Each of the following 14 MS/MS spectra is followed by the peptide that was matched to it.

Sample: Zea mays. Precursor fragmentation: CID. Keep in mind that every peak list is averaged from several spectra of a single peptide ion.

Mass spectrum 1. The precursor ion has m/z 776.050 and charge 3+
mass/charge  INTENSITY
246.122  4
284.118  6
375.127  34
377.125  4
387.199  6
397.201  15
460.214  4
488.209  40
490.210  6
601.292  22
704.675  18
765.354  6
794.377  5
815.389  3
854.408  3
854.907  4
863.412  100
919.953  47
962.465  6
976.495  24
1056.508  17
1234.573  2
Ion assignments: 794.377 y8+, 962.465 y10+ +PA, 1234.573 y13+ +GTN, 765.354 y16++ +SAH, 863.412 y18++ +PV, 919.953 y19++ +I, 976.495 y20++ +I, 1056.508 y21++ +C[Carbamidomethyl], 704.675 y21+++, 375.127 b3+ +DVC[Carbamidomethyl], 488.209 b4+ +I, 601.292 b5+ +I, 854.408 y18-H2O++, 460.214 a4+, 387.199 internal C[Carbamidomethyl]II, 854.907 y18-H2O++ isotope
Possible identities:
#1 DVC[Carbamidomethyl]IIPVSAHGTNPASAAMVGMK - 90%

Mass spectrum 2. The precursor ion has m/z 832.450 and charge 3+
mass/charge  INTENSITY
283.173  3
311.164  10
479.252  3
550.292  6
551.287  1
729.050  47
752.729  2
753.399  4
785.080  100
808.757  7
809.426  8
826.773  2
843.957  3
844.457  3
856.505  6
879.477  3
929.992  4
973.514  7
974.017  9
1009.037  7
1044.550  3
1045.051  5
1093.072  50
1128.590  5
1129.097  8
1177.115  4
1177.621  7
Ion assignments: 856.505 y8+, 843.957 y17++, 879.477 y18++ +A, 929.992 y19++ +T, 973.514 y20++ +S, 1009.037 y21++ +A, 1044.550 y22++ +A, 1093.072 y23++ +P, 1128.590 y24++ +A, 752.729 y24+++, 1177.115 y25++ +P, 785.080 y25+++, 808.757 y26+++ +A, 311.164 b4+, 479.252 b6+ +PA, 550.292 b7+ +A, 283.173 a4+, 826.773 parent-NH3+++, 551.287 b7+ isotope, 844.457 y17++ isotope, 974.017 y20++ isotope, 1045.051 y22++ isotope, 1129.097 y24++ isotope, 1177.621 y25++ isotope
Possible identities:
#1 AAPAPAASTASLESSAAGKPTVLVAEK - 90%

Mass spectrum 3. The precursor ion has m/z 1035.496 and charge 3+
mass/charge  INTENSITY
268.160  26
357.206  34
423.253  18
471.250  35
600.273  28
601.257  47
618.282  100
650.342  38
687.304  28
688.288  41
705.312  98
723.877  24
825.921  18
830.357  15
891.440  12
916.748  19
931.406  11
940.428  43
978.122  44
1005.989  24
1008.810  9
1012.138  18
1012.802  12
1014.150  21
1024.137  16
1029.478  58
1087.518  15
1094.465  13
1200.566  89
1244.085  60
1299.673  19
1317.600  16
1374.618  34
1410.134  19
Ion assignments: 423.253 y3+ +YLK, 1299.673 y11+, 650.342 y11++, 723.877 y12++ +F, 825.921 y14++ +GF, 891.440 y15++ +M, 1005.989 y18++ +GAT, 1087.518 y19++ +Y, 1200.566 y21++ +PE, 1244.085 y22++ +S, 1317.600 y23++ +M[Oxidation], 1374.618 y24++ +N, 1410.134 y25++ +A, 940.428 y25+++, 978.122 y26+++ +I, 357.206 b4+, 471.250 b5+ +N, 618.282 b6+ +M[Oxidation], 705.312 b7+ +S, 931.406 b9+ +PE, 1094.465 b10+ +Y, 268.160 b3-H2O+, 600.273 b6-H2O+, 601.257 b6-NH3+, 687.304 b7-H2O+, 688.288 b7-NH3+, 1014.150 parent-CH4SO+++, 1029.478 parent-H2O+++
Possible identities:
#1 ATIANM[Oxidation]SPEYGATMGFFPVDHVTLDYLK - 90%

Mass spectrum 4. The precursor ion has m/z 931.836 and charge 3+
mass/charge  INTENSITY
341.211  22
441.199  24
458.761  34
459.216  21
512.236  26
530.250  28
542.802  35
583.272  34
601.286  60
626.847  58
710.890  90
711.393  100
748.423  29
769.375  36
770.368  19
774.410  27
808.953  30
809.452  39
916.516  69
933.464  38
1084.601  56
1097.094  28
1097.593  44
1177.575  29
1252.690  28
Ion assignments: 341.211 y3+ +PPK, 748.423 y8+, 916.516 y10+ +PA, 458.761 y10++, 1084.601 y12+ +PA, 542.802 y12++, 1252.690 y14+ +PA, 626.847 y14++, 710.890 y16++ +PA, 808.953 y18++ +PV, 1097.094 y24++, 459.216 b6+, 530.250 b7+ +A, 601.286 b8+ +A, 769.375 b10+ +PA, 1177.575 b14+, 441.199 b6-H2O+, 512.236 b7-H2O+, 583.272 b8-H2O+, 711.393 y16++ isotope, 770.368 b10+ isotope, 809.452 y18++ isotope, 1097.593 y24++ isotope
Possible identities:
#1 ASASAAAAPAPDPVPVPAPAPAPAPAPAAPPK - 90%

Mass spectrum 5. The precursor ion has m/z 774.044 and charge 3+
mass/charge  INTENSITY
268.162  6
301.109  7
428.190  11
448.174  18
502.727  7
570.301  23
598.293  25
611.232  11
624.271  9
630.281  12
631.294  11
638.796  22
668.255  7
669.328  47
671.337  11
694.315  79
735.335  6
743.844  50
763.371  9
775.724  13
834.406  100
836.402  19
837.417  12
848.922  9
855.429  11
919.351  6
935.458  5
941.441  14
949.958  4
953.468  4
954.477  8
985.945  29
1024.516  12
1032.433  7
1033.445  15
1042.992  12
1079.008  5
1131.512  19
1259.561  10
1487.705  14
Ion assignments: 624.271 y6+, 834.406 y8+ +PL, 855.429 y18++, 301.109 b3+ +DAN, 448.174 b4+ +F, 611.232 b5+ +Y, 668.255 b6+ +G, 919.351 b9+ +GHG, 1032.433 b10+ +I, 1131.512 b11+ +V, 1259.561 b13+ +GA, 630.281 b13++, 694.315 b14++ +Q, 743.844 b15++ +V, 848.922 b17++ +PL, 985.945 b20++ +GC[Carbamidomethyl]G, 735.335 b15-NH3++, 268.162 internal PLG, 428.190 internal PLGC[Carbamidomethyl], 598.293 internal PLGC[Carbamidomethyl]GL
Possible identities:
#1 DANFYGGHGIVGAQVPLGC[Carbamidomethyl]GLAF - 99%

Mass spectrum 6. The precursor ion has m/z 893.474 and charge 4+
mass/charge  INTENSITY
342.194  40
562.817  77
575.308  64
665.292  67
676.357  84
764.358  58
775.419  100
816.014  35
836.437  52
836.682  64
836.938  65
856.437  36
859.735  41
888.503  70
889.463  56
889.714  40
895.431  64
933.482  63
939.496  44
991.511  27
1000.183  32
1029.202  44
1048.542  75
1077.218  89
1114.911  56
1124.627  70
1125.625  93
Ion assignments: 575.308 y6+, 676.357 y7+ +T, 775.419 y8+ +V, 888.503 y9+ +L, 939.496 y18++, 991.511 y27+++, 1029.202 y28+++ +L, 1077.218 y30+++ +SG, 1114.911 y31+++ +I, 836.437 y31++++, 342.194 b3+ +DII, 836.682 y31++++ isotope, 836.938 y31++++ 2nd isotope
Possible identities:
#1 DIISGLMYLHSHNVIHGDIKPDNLLVTSAGNVK - 90%

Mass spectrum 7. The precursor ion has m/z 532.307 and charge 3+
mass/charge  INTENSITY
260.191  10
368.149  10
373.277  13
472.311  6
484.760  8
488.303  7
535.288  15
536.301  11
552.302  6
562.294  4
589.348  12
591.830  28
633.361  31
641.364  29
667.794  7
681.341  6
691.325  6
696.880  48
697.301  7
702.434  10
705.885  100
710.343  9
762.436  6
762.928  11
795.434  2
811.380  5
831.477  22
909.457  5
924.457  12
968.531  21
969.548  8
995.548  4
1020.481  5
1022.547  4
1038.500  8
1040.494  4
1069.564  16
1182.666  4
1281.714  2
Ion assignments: 260.191 y2+ +LK, 373.277 y3+ +L, 488.303 y4+ +D, 589.348 y5+ +T, 702.434 y6+ +I, 831.477 y7+ +E, 968.531 y8+ +H, 484.760 y8++, 1069.564 y9+ +T, 535.288 y9++, 1182.666 y10+ +L, 591.830 y10++, 1281.714 y11+ +V, 641.364 y11++, 705.885 y12++ +E, 762.436 y13++ +I, 696.880 y12-H2O++, 368.149 internal THE, 969.548 y8+ isotope
Possible identities:
#1 AIEVLTHEITDLLK - 99%

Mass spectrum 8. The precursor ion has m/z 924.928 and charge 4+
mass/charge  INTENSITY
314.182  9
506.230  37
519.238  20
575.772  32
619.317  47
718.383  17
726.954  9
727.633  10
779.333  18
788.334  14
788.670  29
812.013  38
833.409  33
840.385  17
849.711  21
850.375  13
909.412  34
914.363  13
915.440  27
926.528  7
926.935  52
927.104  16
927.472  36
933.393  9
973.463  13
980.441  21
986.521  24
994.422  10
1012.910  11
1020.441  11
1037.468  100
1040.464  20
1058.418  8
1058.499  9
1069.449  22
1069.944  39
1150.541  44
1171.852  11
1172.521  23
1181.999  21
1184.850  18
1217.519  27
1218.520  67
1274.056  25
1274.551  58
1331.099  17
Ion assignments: 506.230 y4+, 619.317 y5+ +I, 718.383 y6+ +V, 833.409 y7+ +D, 980.441 y8+ +M[Oxidation], 1037.468 y9+ +G, 519.238 y9++, 1150.541 y10+ +L, 575.772 y10++, 1058.418 b9+, 1012.910 b17++, 1069.449 b18++ +I, 1181.999 b20++ +PQ, 788.334 b20+++, 1217.519 b21++ +A, 812.013 b21+++, 1274.056 b22++ +I, 849.711 b22+++, 973.463 y9-CH4SO+, 1020.441 y9-NH3+, 788.670 b20+++ isotope, 1069.944 b18++ isotope, 1274.551 b22++ isotope
Possible identities:
#1 AIQDC[Carbamidomethyl]GFEHPSEVQHEC[Carbamidomethyl]IPQAILGM[Oxidation]DVIC[Carbamidomethyl]QAK - 90%

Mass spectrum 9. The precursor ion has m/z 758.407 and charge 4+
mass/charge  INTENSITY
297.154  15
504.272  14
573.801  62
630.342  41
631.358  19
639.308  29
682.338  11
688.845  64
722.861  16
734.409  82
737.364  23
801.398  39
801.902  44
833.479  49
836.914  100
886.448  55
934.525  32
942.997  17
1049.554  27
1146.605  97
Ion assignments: 734.409 y6+, 833.479 y7+ +V, 934.525 y8+ +T, 1049.554 y9+ +D, 1146.605 y10+ +P, 573.801 y10++, 630.342 y11++ +L, 639.308 b11++, 688.845 b12++ +V, 737.364 b13++ +P, 801.398 b14++ +Q, 836.914 b15++ +A, 886.448 b16++ +V, 942.997 b17++ +L, 297.154 internal PQA, 801.902 b14++ isotope
Possible identities:
#1 C[Carbamidomethyl]HLANKPVDIEVPQAVLPDTVFEAVLR - 90%

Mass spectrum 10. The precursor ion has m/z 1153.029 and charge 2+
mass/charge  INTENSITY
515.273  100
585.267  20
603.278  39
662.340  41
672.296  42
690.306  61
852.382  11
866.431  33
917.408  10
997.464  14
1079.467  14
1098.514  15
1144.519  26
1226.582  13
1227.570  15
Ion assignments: 515.273 y5+, 662.340 y6+ +F, 866.431 y8+ +GF, 997.464 y9+ +M, 1098.514 y10+ +T, 585.267 y11++ +A, 1226.582 y12+ +G, 917.408 y17++, 603.278 b6+, 690.306 b7+ +S, 1079.467 b10+ +PEY, 672.296 b7-H2O+, 1144.519 parent-NH3++, 1227.570 y12+ isotope
Possible identities:
#1 ATIAN[Deamidated]MSPEYGATMGFFPVDGK - 90%

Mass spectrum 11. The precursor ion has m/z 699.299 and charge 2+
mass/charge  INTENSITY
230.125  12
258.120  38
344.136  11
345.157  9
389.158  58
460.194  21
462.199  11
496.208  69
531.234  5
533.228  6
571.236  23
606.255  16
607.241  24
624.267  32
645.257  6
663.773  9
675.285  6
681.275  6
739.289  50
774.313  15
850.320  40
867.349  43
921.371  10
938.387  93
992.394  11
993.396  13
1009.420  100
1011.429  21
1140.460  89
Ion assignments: 496.208 y4+, 624.267 y5+ +Q, 739.289 y6+ +D, 867.349 y7+ +Q, 938.387 y8+ +A, 1009.420 y9+ +A, 1140.460 y10+ +M, 663.773 y11++ +W, 258.120 b2+ +AW, 389.158 b3+ +M, 460.194 b4+ +A, 531.234 b5+ +A, 774.313 b7+ +QD, 606.255 y5-H2O+, 607.241 y5-NH3+, 850.320 y7-NH3+, 921.371 y8-NH3+, 992.394 y9-NH3+, 230.125 a2+, 993.396 y9-NH3+ isotope
Possible identities:
#1 AWMAAQDQPHEN - 99%

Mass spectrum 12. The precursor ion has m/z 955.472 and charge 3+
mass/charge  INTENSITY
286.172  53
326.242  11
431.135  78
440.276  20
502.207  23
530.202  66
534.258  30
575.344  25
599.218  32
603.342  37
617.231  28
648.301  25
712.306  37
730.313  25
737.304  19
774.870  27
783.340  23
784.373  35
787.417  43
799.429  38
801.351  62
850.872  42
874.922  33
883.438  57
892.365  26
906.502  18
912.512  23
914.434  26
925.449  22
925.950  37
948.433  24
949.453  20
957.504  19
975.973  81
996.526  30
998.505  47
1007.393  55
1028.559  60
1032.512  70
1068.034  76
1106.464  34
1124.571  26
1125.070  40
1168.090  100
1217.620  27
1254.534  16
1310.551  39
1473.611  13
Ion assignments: 774.870 y14++, 874.922 y16++ +SI, 925.449 y17++ +T, 975.973 y18++ +T, 1032.512 y19++ +L, 1068.034 y20++ +A, 1124.571 y21++ +L, 1168.090 y22++ +S, 1217.620 y23++ +V, 431.135 b4+, 530.202 b5+ +V, 617.231 b6+ +S, 730.313 b7+ +L, 801.351 b8+ +A, 914.434 b9+ +L, 599.218 b6-H2O+, 712.306 b7-H2O+, 783.340 b8-H2O+, 502.207 a5+, 949.453 parent-H2O+++, 286.172 internal ALT, 925.950 y17++ isotope, 1125.070 y21++ isotope
Possible identities:
#1 DADEVSLALTTSIASEALHGDISQHQR - 90%

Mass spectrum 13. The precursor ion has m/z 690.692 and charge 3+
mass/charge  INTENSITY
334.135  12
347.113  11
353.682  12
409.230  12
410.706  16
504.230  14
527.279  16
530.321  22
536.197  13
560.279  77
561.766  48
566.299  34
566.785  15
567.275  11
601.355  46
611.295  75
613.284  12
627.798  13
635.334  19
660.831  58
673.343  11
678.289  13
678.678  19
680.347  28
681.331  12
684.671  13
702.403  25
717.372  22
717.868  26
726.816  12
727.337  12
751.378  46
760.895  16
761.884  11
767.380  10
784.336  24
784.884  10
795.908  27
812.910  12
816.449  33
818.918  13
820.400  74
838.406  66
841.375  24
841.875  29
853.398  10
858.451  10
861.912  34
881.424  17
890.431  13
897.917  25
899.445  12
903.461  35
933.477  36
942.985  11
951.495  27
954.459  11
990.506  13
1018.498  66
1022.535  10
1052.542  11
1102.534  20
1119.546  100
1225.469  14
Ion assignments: 530.321 y4+, 601.355 y5+ +A, 702.403 y6+ +T, 816.449 y7+ +N, 903.461 y8+ +S, 1018.498 y9+ +N[Deamidated], 1119.546 y10+ +T, 560.279 y10++, 566.299 b5+, 680.347 b6+ +N, 751.378 b7+ +A, 838.406 b8+ +S, 951.495 b9+ +I, 1052.542 b10+ +T, 627.798 b12++ +N[Deamidated]S, 1102.534 y10-NH3+, 820.400 b8-H2O+, 410.706 b8-H2O++, 933.477 b9-H2O+, 684.671 parent-H2O+++
Possible identities:
#1 AHFPINASITN[Deamidated]SNTAIEIR - 99%

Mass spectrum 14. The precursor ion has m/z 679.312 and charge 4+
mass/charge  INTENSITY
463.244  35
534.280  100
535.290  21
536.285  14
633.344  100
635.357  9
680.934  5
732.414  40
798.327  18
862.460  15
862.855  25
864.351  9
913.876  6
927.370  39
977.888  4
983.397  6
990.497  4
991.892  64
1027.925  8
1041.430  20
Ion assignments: 463.244 y5+, 534.280 y6+ +A, 633.344 y7+ +V, 732.414 y8+ +V, 990.497 y10+ +EE, 798.327 b13++, 862.855 b14++ +E, 927.370 b15++ +E, 991.892 b16++ +E, 1041.430 b17++ +V, 535.290 y6+ isotope, 536.285 y6+ 2nd isotope
Possible identities:
#1 AEEIHQNKEEEEEEEEVVAASSAK - 90%